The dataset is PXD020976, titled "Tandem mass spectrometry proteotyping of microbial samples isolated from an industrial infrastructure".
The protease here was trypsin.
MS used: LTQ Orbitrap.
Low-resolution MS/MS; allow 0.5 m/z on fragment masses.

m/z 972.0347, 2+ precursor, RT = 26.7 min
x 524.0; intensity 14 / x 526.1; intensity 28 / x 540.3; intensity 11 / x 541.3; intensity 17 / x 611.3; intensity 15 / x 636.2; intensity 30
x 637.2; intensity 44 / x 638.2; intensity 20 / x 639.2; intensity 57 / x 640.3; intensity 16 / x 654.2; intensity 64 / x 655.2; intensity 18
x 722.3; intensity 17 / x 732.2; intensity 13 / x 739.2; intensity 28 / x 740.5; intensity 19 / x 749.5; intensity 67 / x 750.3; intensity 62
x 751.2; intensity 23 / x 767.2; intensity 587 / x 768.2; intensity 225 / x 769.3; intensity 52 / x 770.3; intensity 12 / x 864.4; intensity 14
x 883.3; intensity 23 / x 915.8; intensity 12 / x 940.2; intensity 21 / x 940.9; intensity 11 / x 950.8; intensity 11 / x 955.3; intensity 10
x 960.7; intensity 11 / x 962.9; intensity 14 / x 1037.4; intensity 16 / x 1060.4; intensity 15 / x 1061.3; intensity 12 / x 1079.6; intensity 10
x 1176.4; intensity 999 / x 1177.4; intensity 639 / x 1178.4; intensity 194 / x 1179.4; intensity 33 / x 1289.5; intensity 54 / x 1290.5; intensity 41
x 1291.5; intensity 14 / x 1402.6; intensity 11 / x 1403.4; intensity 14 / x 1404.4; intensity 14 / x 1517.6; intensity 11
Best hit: LQIADLLPPVNASATYTR
Reliability: confident
Mods: none
Calculated mass: 1942.0524 Da
Precursor error: +1.3 ppm
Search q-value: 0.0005
Fragment assignments: b6-H2O+ 636.2 | b6-NH3+ 637.2 | b6-NH3+ isotope 638.2 | b6+ 654.2 | b6+ isotope 655.2 | a7+ 739.2 | b7-H2O+ 749.5 | b7+ 767.2 | b7+ isotope 768.2 | y8+ 883.3 | y11+ 1176.4 | y11+ isotope 1177.4 | y12+ 1289.5 | y12+ isotope 1290.5